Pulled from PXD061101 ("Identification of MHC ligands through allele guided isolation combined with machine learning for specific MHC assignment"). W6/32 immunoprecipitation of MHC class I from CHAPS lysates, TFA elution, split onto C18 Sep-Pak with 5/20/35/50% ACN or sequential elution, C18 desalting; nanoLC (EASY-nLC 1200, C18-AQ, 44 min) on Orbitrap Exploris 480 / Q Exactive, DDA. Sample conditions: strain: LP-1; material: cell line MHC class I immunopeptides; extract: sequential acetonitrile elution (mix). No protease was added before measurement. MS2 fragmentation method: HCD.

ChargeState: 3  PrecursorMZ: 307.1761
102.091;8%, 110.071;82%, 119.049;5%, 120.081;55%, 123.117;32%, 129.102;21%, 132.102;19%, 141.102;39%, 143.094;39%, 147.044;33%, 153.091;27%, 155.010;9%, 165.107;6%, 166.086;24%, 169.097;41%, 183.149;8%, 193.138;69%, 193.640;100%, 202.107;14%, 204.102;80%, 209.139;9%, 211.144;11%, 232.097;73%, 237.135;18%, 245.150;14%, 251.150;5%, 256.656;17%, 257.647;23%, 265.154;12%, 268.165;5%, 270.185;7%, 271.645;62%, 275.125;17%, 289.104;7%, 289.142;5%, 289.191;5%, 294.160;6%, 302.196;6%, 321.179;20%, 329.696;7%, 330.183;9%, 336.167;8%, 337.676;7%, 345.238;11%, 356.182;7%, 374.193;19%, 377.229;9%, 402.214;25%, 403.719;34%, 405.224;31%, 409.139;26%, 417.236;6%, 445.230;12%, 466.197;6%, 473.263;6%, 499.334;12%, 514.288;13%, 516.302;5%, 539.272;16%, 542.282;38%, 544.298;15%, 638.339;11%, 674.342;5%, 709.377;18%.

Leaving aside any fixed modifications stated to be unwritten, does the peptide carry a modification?
None.

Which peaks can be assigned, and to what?
110.071 (imm H), 120.081 (imm F), 166.086 (y1), 183.149 (a2), 211.144 (b2), 265.154 (y2), 268.165 (int. PAV), 374.193 (int. VHH), 402.214 (y3), 403.719 (y7++), 405.224 (int. PAVH), 445.230 (int. AVHH), 473.263 (int. VHHV), 539.272 (y4), 542.282 (int. PAVHH), 638.339 (y5), 709.377 (y6)

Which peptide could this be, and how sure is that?
LPAVHHVF
Confidence: 0.99
Also possible: nothing close

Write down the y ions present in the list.
y1, y2, y3, y4, y5, y6 and y7.

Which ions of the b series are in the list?
b2.

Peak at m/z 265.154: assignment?
At m/z 265.154 the ion is y2, which denotes the last 2 residues (VF), charge 1+.